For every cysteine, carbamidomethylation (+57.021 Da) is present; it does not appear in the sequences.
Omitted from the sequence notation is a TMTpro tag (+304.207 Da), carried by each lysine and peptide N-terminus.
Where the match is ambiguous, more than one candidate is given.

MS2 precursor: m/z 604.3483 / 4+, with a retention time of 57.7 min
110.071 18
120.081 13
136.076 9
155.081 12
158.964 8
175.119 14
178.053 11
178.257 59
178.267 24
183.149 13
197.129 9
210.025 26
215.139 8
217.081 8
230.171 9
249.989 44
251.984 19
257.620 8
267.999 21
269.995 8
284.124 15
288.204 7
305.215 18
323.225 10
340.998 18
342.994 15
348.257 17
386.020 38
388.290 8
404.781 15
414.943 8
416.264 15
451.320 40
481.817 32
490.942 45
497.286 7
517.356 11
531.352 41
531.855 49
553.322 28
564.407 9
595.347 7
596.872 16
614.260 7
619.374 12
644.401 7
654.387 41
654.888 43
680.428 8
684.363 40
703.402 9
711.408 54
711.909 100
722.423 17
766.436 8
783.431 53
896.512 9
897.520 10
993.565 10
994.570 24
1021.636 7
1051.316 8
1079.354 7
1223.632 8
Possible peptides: {"KAPGVMDNPLVMHQLR": "secure"}
Modified residues: only the fixed ones
Calculated mass: 2413.3583 Da
Matched intensity: 41%
Bonds covered: 13 of 15
Protein match: Myosin-6 (Myh6, Q02566)
Peaks accounted for:
711.408 b8++
783.431 y6
531.855 b5++ isotope
654.888 b7++ isotope
531.352 b5++
654.387 b7++
684.363 y5
481.817 b4++
553.322 y4
305.215 whole tag
110.071 immonium H
596.872 b6++
404.781 b2++
416.264 y3
175.119 y1
993.565 y8
897.520 y7 isotope
896.512 y7
288.204 y2
497.286 y8++
614.260 int PGVMDN

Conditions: The sample was taken from Mus musculus. Experimental condition: material: heart. The peptides come from proteins digested with trypsin. For these measurements the instrument was Orbitrap Fusion Lumos and fragmentation was done by HCD.